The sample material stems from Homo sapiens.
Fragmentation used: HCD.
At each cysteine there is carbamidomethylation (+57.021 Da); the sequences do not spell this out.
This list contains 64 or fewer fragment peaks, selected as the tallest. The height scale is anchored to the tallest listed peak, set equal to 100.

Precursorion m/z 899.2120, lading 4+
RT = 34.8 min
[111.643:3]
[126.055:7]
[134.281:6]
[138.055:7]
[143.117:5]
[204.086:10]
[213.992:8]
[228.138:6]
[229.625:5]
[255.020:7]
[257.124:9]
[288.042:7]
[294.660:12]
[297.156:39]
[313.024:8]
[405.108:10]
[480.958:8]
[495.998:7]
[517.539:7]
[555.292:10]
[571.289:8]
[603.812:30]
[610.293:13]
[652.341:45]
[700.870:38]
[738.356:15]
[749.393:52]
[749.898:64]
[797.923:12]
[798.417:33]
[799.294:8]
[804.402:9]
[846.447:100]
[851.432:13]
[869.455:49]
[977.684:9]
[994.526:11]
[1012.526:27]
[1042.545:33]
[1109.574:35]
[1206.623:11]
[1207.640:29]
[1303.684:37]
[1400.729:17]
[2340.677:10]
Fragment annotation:
143.12: a2
228.14: b3
257.12: internal-QQ
297.16: internal-QPA
555.29: y9++
603.81: y10++
610.29: internal-PQQQQ
652.34: y11++
700.87: y12++
738.36: internal-PQQQQQ
749.39: y13++
749.90: y13++ 13C
797.92: y14++
846.45: y15++
851.43: b9-H2O
869.46: b9
994.53: y18++
1012.53: y8
1109.57: y9
1206.62: y10
1303.68: y11
1400.73: y12
Call: GLGLGSQQQPQQQQQPAQPPPPPPPPQQQQQQK
Probability correct: 0.90
Modifications: none
Molecular formula: C155H245N49O50
Precursor mass error: +1.5 ppm
Intensity explained: 72%
Backbone bonds with an ion: 11 of 32
Protein: Protein Tob1 (TOB1, P50616)
Position in protein: 231-263
Protein's organism: Homo sapiens
Measured neutral mass: 3592.819 Da
Order not fixed by the main ion series: G1-G3, L4-Q9, P10-Q15, P16-Q18, P26-K33